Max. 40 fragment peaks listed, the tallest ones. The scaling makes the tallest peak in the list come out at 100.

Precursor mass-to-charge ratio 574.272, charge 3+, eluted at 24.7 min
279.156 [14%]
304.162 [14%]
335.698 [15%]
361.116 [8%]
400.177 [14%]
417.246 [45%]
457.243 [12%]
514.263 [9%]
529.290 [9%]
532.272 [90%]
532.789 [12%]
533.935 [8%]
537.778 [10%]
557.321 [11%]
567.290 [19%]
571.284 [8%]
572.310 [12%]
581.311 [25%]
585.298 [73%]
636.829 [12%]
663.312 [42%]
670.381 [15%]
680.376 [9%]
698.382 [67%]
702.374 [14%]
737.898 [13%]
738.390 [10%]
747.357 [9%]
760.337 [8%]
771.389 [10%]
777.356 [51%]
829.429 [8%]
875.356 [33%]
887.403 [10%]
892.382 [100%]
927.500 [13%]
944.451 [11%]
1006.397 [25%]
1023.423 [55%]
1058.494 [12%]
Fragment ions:
304.162  y2
417.246  y3
532.272  y4
663.312  y5
777.356  y6
892.382  y7
1023.423  y8
457.243  b5
514.263  b6
585.298  b7
698.382  b8
829.429  b9
944.451  b10
1058.494  b11
875.356  y7-NH3
1006.397  y8-NH3
567.290  b7-H2O
680.376  b8-H2O
361.116  internal-MDN
Leading candidate: GKDGVGAIMDNMDLER [near certain, 99%]
PTMs: none
Bonds covered: 10 of 15
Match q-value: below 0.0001

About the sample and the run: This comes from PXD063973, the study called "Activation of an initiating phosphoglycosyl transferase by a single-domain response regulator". The sample originates from Myxococcus xanthus DK 1622. Sample details: strain: DK1622 background; material: cells. Digestion of the proteins employed trypsin. Acquired on Orbitrap Exploris 480 with HCD.